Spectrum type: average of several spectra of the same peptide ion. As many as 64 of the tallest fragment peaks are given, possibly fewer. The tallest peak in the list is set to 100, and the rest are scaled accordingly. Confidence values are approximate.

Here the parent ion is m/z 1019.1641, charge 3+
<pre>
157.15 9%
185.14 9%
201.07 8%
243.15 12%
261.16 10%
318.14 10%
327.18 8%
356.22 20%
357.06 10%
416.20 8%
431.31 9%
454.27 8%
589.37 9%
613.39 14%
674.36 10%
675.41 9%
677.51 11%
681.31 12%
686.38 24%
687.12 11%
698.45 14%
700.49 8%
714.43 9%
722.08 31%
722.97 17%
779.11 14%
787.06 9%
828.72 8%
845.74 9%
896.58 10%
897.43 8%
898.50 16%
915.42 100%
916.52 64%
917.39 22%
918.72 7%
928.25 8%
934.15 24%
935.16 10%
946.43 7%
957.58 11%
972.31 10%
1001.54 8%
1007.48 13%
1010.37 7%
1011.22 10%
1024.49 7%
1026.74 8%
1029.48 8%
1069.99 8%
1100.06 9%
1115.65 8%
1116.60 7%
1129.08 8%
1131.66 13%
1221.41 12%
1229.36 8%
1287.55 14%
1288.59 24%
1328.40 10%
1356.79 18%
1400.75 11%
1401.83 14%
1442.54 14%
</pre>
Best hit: LEIIDNPNDAEM[+15.9949]AIVLGDSIPN[+0.9840]DSALNGK
Match confidence: 75%
Runners-up: LEIIDNPN[+0.9840]DAEM[+15.9949]AIVLGDSIPNDSALNGK 15%
Positional isomers that this scan does not fully resolve.
Ions assigned for the leading candidate: 318.14 = y3, 431.31 = y4, 589.37 = y6, 1029.48 = y10, 1288.59 = y13, 1401.83 = y14, 243.15 = b2, 356.22 = b3, 698.45 = b6, 1024.49 = b9, 1442.54 = b13, 722.08 = b13 2+, 898.50 = y9-H2O, 681.31 = b6-NH3, 686.38 = y7-H2O or b12 2+, 1007.48 = b9-NH3 or y20-H2O 2+

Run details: The analysed material came from Escherichia coli. MS2 fragmentation method: HCD. Expect fragment mass errors of up to 0.5 m/z.